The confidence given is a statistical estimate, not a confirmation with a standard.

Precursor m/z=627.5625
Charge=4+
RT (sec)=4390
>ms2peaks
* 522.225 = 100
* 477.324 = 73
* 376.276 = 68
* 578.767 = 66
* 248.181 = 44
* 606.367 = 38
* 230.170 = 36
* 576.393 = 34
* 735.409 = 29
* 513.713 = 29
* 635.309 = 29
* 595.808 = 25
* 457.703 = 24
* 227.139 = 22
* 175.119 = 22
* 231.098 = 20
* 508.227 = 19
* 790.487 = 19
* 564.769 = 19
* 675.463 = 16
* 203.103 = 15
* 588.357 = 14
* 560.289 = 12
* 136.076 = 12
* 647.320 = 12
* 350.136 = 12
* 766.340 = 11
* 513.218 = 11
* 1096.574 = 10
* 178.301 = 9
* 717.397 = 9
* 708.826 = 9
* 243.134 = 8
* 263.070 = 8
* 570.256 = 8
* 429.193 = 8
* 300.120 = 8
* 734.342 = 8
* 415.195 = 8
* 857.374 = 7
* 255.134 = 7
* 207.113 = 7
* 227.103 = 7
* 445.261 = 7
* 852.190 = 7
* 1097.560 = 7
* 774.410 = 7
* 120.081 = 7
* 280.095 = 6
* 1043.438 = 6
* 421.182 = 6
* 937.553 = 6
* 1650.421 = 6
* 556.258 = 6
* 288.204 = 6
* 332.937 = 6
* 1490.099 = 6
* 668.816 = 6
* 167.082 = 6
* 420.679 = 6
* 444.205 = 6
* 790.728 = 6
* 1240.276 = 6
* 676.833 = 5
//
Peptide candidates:
* [TMT6plex]-QSDC[Carbamidomethyl]HGEIIM[Oxidation]DQLEETK[TMT6plex]: 0.99
Elemental formula: C98[13C]8H173N25[15N]2O38S2; Theoretical neutral mass: 2506.2085 Da; Precursor error: +4.9 ppm; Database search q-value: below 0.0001; Source protein: CD59A glycoprotein (Cd59a, O55186); Protein positions: 66-82; Protein's organism: Mus musculus; Precursor neutral mass: 2506.221 Da; Stretches of unproven order: Q1-S2, C4-H5, Q12-L13
Peak assignments: {"int. ET-CO": 203.103, "tag ion": 230.170, "int. ET": 231.098, "int. EI": 243.134, "int. M[Oxidation]D": 263.070, "y1": 376.276, "b5-NH3 2+": 420.679, "b5 2+": 429.193, "b2": 445.261, "b6 2+": 457.703, "y2": 477.324, "b7-H2O 2+": 513.218, "b7-NH3 2+": 513.713, "b7 2+": 522.225, "b3": 560.289, "b8-NH3 2+": 570.256, "b8 2+": 578.767, "y3-H2O": 588.357, "y3": 606.367, "b9 2+": 635.309, "b10 2+": 708.826, "y4-H2O": 717.397, "y4": 735.409, "b11 2+": 766.340, "b5": 857.374, "b7": 1043.438}

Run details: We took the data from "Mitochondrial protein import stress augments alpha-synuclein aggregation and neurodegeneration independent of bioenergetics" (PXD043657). In terms of species, the sample is from Mus musculus. Sample details: material: spinal cord, Triton X-100 insoluble fraction; extract: 0.5% Triton X-100 insoluble fraction. Enzymatic digestion was performed using trypsin. These spectra were measured on Orbitrap Fusion Lumos.